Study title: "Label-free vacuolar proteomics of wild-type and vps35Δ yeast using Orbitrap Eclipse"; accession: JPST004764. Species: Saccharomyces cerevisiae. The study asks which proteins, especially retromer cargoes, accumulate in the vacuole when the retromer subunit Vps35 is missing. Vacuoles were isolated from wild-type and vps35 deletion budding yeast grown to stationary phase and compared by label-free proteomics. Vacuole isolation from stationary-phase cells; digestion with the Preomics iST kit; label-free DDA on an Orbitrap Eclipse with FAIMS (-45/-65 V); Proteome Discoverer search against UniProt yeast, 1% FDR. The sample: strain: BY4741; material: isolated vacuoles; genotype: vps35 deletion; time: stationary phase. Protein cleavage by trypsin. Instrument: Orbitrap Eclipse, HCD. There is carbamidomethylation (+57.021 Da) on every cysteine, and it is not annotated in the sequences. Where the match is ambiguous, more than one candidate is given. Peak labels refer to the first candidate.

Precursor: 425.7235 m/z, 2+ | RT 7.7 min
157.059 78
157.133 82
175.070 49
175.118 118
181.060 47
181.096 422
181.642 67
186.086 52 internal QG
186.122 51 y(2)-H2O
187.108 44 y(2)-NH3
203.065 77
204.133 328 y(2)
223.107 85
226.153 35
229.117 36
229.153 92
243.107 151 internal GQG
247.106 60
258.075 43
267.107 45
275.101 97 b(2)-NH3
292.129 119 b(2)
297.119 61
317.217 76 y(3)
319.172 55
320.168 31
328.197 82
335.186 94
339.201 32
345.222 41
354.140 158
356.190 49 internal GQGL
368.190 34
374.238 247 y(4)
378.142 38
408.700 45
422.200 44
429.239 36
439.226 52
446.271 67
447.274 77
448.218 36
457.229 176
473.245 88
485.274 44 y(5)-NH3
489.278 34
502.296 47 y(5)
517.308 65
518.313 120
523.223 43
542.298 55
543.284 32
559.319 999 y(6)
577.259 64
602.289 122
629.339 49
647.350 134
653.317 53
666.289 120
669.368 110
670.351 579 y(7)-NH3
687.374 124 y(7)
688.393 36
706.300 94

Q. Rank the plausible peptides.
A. YQGQGLGK
Estimated confidence: 0.99

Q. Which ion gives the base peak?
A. For m/z 559.319, the assignment is y(6): the last 6 residues (GQGLGK), charge 1+.

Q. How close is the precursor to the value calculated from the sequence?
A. By calculation the m/z is 425.7245, which means an error of -2.4 ppm.

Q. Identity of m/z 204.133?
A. Peak at m/z 204.133, assigned y(2): the last 2 residues (GK), charge 1+.

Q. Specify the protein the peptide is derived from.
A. Glucosamine 6-phosphate N-acetyltransferase (GNA1, P43577), residues 106 to 113.